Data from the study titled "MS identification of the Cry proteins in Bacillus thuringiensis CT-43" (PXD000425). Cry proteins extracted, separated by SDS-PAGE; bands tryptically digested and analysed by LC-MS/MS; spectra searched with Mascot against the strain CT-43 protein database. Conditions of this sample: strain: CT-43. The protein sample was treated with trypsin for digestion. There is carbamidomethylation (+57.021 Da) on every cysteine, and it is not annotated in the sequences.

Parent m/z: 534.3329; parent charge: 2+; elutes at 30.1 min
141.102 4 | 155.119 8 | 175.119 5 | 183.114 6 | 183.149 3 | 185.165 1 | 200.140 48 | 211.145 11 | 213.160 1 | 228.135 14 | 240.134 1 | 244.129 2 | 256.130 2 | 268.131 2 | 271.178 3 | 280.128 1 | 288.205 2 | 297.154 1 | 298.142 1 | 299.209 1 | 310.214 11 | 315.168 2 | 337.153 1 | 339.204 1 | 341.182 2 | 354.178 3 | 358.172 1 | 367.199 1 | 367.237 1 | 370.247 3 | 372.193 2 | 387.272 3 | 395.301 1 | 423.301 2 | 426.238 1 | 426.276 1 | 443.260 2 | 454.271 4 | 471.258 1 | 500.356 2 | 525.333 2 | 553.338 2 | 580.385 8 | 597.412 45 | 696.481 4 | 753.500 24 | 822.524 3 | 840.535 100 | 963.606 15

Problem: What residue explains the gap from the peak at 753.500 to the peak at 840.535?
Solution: The gap amounts to 87.035; the matching residue is serine (S) at residue mass 87.032.

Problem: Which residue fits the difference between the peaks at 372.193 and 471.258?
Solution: With a residue mass of 99.068, valine (V) matches the gap of 99.065.

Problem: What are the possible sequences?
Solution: NISGVPLVIR
ID confidence: 99%

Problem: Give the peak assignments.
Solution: 175.119: y1 | 183.149: internal PL-CO | 185.165: internal LV-CO | 200.140: a2 | 211.145: internal PL | 213.160: internal LV | 228.135: b2 | 244.129: internal SGV | 271.178: y2-NH3 | 288.205: y2 | 297.154: b3-H2O | 298.142: b3-NH3 | 299.209: y5^2 | 310.214: internal VPL | 315.168: b3 | 341.182: internal SGVP | 354.178: b4-H2O | 367.237: internal GVPL | 370.247: y3-NH3 | 372.193: b4 | 387.272: y3 | 423.301: internal PLVI | 443.260: a5 | 471.258: b5 | 500.356: y4 | 525.333: prec-H2O^2 | 580.385: y5-NH3 | 597.412: y5 | 696.481: y6 | 753.500: y7 | 822.524: y8-H2O | 840.535: y8